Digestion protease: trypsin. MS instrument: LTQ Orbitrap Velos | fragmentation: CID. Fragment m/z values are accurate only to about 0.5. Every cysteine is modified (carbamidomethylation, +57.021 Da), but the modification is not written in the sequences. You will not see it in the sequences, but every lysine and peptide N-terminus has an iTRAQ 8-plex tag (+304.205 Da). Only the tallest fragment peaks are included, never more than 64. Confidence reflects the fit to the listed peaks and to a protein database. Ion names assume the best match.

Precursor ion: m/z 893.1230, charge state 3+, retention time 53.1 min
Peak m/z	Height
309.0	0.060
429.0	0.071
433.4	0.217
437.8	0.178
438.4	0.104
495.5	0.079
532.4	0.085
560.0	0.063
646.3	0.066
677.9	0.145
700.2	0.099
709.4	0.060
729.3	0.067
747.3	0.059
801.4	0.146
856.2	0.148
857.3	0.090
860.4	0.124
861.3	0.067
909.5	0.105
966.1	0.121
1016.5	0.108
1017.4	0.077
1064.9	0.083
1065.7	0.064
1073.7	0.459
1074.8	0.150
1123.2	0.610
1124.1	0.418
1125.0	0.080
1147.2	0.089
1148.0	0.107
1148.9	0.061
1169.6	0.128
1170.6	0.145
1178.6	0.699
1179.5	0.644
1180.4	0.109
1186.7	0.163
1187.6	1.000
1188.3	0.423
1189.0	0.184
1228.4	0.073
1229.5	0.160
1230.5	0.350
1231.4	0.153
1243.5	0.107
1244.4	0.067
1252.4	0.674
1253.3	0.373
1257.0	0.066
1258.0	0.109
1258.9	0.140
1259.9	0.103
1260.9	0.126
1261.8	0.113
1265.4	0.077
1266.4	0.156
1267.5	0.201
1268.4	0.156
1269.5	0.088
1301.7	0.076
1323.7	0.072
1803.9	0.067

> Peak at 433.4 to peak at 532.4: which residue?
The match is valine (V): gap 99.0, residue mass 99.1.

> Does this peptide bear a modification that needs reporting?
No, none to report.

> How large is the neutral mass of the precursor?
The calculation (m/z − 1.00728) × 3 returns 2676.347 Da.

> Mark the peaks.
309.0 -> y5++ | 437.8 -> y7++ +EE | 495.5 -> y8++ +D | 560.0 -> y9++ +E | 709.4 -> y12++ +VAE | 801.4 -> y14++ +AI | 909.5 -> y16++ +SE | 966.1 -> y17++ +I | 1016.5 -> y18++ +T | 1073.7 -> y19++ +N | 1123.2 -> y20++ +V | 433.4 -> b1 +Q | 532.4 -> b2 +V | 646.3 -> b3 +N | 747.3 -> b4 +T | 860.4 -> b5 +I | 1260.9 -> b9 | 1803.9 -> b14 | 1252.4 -> b20++ | 1301.7 -> y11-NH3 | 700.2 -> y12-H2O++ | 729.3 -> b4-H2O | 861.3 -> b5 iso1 | 1261.8 -> b9 iso1

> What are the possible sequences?
QVNTISEAIVAEEDEEGRLDR, probability 0.99

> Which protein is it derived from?
Zinc finger protein 830 (Znf830, Q3MHS2, Rattus norvegicus), residues 281 to 301.

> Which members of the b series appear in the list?
b1, b2, b3, b4, b5, b9, b14 and b20.

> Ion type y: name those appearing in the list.
y5, y7, y8, y9, y12, y14, y16, y17, y18, y19 and y20.

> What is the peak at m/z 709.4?
The ion at m/z 709.4 is y12++, corresponding to the last 12 residues (VAEEDEEGRLDR), charge 2+.